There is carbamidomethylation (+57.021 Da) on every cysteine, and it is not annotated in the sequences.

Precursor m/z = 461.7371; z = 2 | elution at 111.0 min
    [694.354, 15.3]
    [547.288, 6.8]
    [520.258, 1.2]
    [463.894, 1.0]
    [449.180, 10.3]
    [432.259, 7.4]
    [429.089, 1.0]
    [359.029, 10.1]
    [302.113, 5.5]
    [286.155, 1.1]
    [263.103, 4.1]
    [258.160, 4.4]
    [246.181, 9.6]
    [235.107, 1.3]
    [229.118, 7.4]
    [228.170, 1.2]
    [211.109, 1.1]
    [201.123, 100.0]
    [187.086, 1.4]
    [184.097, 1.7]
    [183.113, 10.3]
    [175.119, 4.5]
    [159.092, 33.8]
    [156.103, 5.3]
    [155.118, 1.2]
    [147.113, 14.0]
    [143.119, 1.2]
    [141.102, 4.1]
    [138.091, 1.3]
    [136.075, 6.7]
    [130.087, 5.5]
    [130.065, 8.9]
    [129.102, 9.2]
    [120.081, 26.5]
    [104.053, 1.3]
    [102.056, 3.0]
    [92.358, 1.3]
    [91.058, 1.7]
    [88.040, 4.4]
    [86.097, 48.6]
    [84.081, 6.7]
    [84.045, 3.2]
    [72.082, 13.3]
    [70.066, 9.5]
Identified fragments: y1 at 147.11; y2 at 246.18; y3 at 432.26; y4 at 547.29; y5 at 694.35; b2 at 229.12; y1-H2O at 129.10; y1-NH3 at 130.09; y2-H2O at 228.17; b2-H2O at 211.11; a1 at 88.04; a2 at 201.12; internal FD-CO at 235.11; internal WV-CO at 258.16; internal FD at 263.10; internal WV at 286.16; internal DW at 302.11; internal FDW at 449.18; imm. V at 72.08; imm. K-NH3 at 84.08; imm. L/I at 86.10; imm. F at 120.08; imm. W at 159.09
Matches:
- DLFDWVK [very high]
Modified residues: none
Precursor error: +0.0 ppm
Bonds covered: 5 of 6
Source protein: lactoylglutathione lyase (GLYI-3, I1JUU8)
Precursor neutral mass: 921.460 Da

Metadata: Material from Glycine max was analysed. The sample: material: leaf; setting: growth chamber, vermiculite; time: 28 days after planting. Protease: trypsin. The peptides were measured on Q Exactive HF.